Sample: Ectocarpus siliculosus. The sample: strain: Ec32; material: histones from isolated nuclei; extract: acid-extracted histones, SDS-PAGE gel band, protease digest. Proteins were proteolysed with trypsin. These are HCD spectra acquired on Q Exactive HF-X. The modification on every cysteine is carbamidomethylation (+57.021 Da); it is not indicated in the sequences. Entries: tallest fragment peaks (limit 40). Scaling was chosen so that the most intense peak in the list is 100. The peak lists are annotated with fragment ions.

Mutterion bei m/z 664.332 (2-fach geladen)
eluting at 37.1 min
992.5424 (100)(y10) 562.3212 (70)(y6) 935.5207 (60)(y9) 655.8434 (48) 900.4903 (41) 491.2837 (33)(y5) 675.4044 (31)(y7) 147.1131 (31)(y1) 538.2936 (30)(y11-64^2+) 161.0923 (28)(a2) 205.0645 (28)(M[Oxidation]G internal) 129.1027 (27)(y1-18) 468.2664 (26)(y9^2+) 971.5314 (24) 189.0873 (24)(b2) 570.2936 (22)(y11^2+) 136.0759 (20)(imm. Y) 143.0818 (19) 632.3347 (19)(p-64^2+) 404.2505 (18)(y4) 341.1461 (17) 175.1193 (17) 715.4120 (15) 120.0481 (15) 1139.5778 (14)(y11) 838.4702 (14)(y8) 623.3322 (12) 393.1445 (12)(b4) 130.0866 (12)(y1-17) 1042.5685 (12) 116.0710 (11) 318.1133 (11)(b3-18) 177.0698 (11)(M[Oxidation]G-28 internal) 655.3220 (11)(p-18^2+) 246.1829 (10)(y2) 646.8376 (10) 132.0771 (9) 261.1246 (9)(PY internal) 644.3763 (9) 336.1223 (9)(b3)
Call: STM[Oxidation]GPYIASGTVK (prob. 99%)
Mods: oxidation on M3; Molecular formula: C57H94N14O20S; Calculated mass: 1326.6490 Da; Matched intensity: 72%; Cleavages seen: 10 of 12; From protein: proteasome endopeptidase complex (Esi_0028_0142, D8LK43); Residues the ladder does not order: S1-T2, G10-T11